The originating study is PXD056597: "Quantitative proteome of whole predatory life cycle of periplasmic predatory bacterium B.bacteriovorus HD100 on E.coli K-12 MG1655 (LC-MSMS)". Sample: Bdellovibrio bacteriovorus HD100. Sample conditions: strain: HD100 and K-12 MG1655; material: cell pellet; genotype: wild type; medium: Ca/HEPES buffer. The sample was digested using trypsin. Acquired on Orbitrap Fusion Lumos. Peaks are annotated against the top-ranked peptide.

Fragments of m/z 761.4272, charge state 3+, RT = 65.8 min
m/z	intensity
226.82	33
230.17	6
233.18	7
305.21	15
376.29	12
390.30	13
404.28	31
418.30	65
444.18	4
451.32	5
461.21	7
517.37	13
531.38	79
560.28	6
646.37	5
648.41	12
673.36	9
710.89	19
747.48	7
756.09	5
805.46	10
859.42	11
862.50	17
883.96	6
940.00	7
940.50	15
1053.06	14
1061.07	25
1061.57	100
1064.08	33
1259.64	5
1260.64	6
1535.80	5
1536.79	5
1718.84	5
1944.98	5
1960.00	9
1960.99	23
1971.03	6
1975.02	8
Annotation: y4 at 461.21 | y5 at 560.28 | y6 at 673.36 | y8 at 859.42 | y9++ at 646.37 | y10++ at 710.89 | y11 at 1535.80 | y14++ at 940.00 | b1 at 404.28 | b2 at 517.37 | b3 at 648.41 | b4 at 747.48 | b5 at 862.50 | b9++ at 805.46 | y4-NH3 at 444.18 | a1 at 376.29 | intact tag at 305.21
Top candidate: [TMTpro]-VIMVDEK[TMTpro]GEIVNGDR
How sure: 0.99
Modifications: a TMTpro tag on the N-terminus and a TMTpro tag on K7 | Theoretical neutral mass: 2281.2597 Da | Precursor mass error: +0.0 ppm | Backbone bonds with an ion: 10 of 14 | Protein match: Phosphoglucosamine mutase (glmM, Q6MLS4) | Species: Bdellovibrio bacteriovorus | Measured neutral mass: 2281.260 Da